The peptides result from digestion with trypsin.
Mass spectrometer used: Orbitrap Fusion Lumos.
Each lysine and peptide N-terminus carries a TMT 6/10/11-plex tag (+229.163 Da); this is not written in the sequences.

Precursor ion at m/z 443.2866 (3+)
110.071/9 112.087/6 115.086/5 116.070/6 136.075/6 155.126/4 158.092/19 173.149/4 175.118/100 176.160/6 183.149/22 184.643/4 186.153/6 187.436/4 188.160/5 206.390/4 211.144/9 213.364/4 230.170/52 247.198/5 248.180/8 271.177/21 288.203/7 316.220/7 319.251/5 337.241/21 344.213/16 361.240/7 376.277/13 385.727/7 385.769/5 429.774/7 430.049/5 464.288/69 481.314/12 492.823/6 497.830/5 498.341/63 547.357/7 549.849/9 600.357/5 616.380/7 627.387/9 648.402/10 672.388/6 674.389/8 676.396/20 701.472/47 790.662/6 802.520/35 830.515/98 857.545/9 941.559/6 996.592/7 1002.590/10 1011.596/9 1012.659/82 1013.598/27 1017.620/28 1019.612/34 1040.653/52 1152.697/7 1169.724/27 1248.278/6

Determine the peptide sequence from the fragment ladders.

Precursor m/z 443.2866, charge 3+, neutral mass 1326.838 Da.

y ions in order from the C-terminus, measured from water plus a proton (19.018):
y1 175.118: +156.100 = R
y2 288.203: +113.085 = L/I
y4 498.341: +210.138 = perhaps L/I + P (order unknown)
y5 627.387: +129.046 = E
Step from the final y ion to the whole peptide (MH+): 700.46 = perhaps K(+229.16) + N, after taking off the terminal +229.16 (order unknown)

Starting from a proton (1.007), the b series reads from the N-terminus:
b1 344.213: +343.206 = N with the terminal +229.16
b2 701.472: +357.259 = K(+229.16)
b3 830.515: +129.043 = E
b5 1040.653: +210.138 = perhaps L/I + P (order unknown)
Delta (MH+ - H2O - last b): 269.18 = perhaps L/I + R (order unknown)

Result: NKE[210.138 Da]LR, incomplete where a mass is shown. L is written for L/I.

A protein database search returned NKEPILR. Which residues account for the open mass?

Gap 210.138 -> PI (210.137)
Peptide mass: 1326.839 Da (calculated).

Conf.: 99%
What each peak is: {"175.118": "y1", "288.203": "y2", "498.341": "y4", "627.387": "y5", "492.823": "y6 2+", "344.213": "b1", "701.472": "b2", "830.515": "b3", "464.288": "b4 2+", "1040.653": "b5", "158.092": "y1-NH3", "271.177": "y2-NH3", "481.314": "y4-NH3", "316.220": "a1", "802.520": "a3", "1012.659": "a5", "183.149": "int(PI-CO)", "211.144": "int(PI)", "112.087": "imm. R-NH3", "230.170": "cleaved tag"}